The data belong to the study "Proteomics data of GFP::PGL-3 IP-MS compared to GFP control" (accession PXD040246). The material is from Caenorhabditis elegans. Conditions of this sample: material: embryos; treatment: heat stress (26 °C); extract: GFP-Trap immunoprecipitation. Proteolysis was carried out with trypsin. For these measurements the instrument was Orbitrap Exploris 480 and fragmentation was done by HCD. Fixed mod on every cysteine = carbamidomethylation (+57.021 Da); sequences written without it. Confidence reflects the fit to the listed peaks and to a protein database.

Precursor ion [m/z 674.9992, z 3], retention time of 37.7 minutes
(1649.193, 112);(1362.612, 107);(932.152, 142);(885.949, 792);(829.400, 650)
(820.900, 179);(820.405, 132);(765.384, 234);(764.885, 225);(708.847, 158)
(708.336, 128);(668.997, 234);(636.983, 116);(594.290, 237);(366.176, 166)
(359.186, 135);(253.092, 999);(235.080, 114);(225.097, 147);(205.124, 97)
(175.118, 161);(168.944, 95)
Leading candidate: DHLELIDQLNDEQERR
Estimated confidence: good
Share of listed intensity explained: 82%
From protein: Ribosome-binding protein 1 (tcc-1, Q9GRZ9)
Organism: Caenorhabditis elegans
Neutral mass: 2021.976 Da
Residues whose order the peaks leave open: D1-H2, L5-D7, Q8-D11, E12-R15
Peaks accounted for:
175.118  y1
225.097  a2
235.080  b2-H2O
253.092  b2
359.186  y5(2+)
366.176  b3
594.290  y9(2+)
668.997  precursor-H2O(3+)
764.885  y12(2+)
765.384  y12(2+) isotope
820.405  y13-H2O(2+)
820.900  y13-NH3(2+)
829.400  y13(2+)
885.949  y14(2+)